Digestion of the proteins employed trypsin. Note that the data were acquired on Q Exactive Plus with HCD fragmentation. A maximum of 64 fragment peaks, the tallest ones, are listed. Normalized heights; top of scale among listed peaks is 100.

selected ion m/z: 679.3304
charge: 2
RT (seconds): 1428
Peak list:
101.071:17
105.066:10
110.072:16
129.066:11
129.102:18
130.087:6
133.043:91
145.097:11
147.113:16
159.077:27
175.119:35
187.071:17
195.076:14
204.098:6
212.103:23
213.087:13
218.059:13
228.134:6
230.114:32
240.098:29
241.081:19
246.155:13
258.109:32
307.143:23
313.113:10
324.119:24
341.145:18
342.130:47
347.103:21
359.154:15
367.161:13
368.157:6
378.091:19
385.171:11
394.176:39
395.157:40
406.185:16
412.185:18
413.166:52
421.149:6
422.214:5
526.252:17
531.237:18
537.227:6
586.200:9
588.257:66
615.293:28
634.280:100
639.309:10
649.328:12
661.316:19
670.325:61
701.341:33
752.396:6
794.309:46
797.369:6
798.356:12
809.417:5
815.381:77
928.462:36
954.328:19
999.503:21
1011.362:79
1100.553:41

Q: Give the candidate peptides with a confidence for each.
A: QETAINIGHSC(cam)K (99%)

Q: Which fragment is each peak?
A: 101.07 -> a1 | 110.07 -> imm H | 129.10 -> y1-H2O | 130.09 -> y1-NH3 | 133.04 -> imm C(cam) | 147.11 -> y1 | 228.13 -> int(IN) | 230.11 -> a2 | 240.10 -> b2-H2O | 241.08 -> b2-NH3 | 258.11 -> b2 | 307.14 -> y2 | 341.15 -> b3-H2O | 342.13 -> b3-NH3 | 359.15 -> b3 | 394.18 -> y3 | 412.19 -> b4-H2O | 413.17 -> b4-NH3 | 422.21 -> int(NIGH) | 526.25 -> b10++ | 531.24 -> y4 | 588.26 -> y5 | 615.29 -> y11++ | 639.31 -> b6-H2O | 670.33 -> parent-H2O++ | 701.34 -> y6 | 752.40 -> b7-H2O | 797.37 -> y7-H2O | 798.36 -> y7-NH3 | 809.42 -> b8-H2O | 815.38 -> y7 | 928.46 -> y8 | 999.50 -> y9 | 1100.55 -> y10